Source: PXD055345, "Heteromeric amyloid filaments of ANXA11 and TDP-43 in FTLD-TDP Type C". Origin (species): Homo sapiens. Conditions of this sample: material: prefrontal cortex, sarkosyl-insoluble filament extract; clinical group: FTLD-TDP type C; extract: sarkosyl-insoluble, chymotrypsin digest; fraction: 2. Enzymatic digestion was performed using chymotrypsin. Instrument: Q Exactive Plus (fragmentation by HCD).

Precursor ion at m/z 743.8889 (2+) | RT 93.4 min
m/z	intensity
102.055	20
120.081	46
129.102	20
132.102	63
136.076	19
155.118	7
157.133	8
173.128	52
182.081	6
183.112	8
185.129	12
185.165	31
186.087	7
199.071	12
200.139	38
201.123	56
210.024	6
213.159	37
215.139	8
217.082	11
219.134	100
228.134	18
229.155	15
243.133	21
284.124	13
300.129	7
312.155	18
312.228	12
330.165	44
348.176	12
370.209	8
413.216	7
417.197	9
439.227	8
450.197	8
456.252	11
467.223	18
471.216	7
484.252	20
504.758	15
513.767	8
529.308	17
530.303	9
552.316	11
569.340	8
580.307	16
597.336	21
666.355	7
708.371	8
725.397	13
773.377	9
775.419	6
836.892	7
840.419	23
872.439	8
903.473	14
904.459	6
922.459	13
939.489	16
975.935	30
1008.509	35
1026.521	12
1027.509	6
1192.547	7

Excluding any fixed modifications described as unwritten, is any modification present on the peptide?
Nope.

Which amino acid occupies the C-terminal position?
Leucine or isoleucine (L/I).

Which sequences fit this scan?
  LAGQNIQDVSLESL [near certain]

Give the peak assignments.
102.055 [immonium E]; 132.102 [y1]; 157.133 [a2]; 185.129 [b2]; 186.087 [GQ internal]; 199.071 [ES-H2O internal]; 200.139 [NI-CO internal]; 201.123 [y2-H2O]; 215.139 [LE-CO internal]; 217.082 [ES internal]; 219.134 [y2]; 228.134 [NI internal]; 243.133 [LE internal]; 300.129 [GQN internal]; 330.165 [y3-H2O]; 348.176 [y3]; 370.209 [b4]; 413.216 [GQNI internal]; 417.197 [SLES internal]; 467.223 [b5-NH3]; 484.252 [b5]; 569.340 [a6]; 580.307 [b6-NH3]; 597.336 [b6]; 708.371 [b7-NH3]; 725.397 [b7]; 840.419 [b8]; 872.439 [y8-H2O]; 922.459 [b9-NH3]; 939.489 [b9]; 1008.509 [b10-H2O]; 1026.521 [b10]

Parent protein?
Iron-sulfur clusters transporter ABCB7, mitochondrial (ABCB7, O75027), residues 531 to 544.

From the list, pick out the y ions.
y1, y2 and y3.